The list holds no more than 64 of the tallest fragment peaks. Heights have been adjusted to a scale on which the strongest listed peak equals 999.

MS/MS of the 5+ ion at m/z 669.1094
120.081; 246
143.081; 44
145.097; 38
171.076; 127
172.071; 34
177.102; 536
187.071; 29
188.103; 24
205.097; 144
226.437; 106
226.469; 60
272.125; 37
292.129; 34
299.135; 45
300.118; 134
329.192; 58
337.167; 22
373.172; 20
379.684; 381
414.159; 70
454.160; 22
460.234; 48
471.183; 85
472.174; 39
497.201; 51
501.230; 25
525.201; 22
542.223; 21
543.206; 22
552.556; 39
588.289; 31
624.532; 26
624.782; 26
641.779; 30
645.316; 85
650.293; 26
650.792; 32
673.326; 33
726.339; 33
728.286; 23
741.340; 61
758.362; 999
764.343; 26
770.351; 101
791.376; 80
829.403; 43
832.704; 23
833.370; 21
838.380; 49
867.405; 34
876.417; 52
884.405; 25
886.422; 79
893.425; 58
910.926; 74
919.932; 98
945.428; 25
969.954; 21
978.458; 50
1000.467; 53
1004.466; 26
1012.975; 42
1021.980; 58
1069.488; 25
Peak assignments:
ion	m/z
y3 +GPR	329.192
y4 +M	460.234
y5 +Q	588.289
y6 +G	645.316
y7 +P(+15.99)	758.362
y7++	379.684
y8 +A	829.403
y9 +G	886.422
y10 +N	1000.467
y13++ +P(+15.99)GE	650.293
b2 +GF	205.097
b3 +S	292.129
b20++	893.425
b22++ +P(+15.99)G	978.458
b23++ +S	1021.980
b28+++	838.380
y7-NH3	741.340
y13-NH3++	641.779
b15-NH3++	650.792
b22-NH3++	969.954
b24-H2O++	1069.488
a2	177.102
internal GP(+15.99)-CO	143.081
internal GP(+15.99)	171.076
internal NG	172.071
internal DA	187.071
internal P(+15.99)GQ	299.135
internal GEP(+15.99)	300.118
internal SGLD	373.172
internal P(+15.99)GEN	414.159
internal P(+15.99)GENG	471.183
internal P(+15.99)GENGA	542.223
imm. F	120.081
Top candidate: GFSGLDGAKGDAGP(+15.99)AGPKGEP(+15.99)GSP(+15.99)GENGAP(+15.99)GQMGPR
Confidence: 0.30
Other contenders: GFSGLDGAKGDAGPAGP(+15.99)KGEP(+15.99)GSP(+15.99)GENGAP(+15.99)GQMGPR (0.10)
Observed mass: 3340.511 Da

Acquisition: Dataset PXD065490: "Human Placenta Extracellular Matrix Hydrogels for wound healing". Sampled organism(s): Homo sapiens. The sample: material: decellularized placental extracellular matrix. Proteins were proteolysed with trypsin. Instrument used: Orbitrap Exploris 480.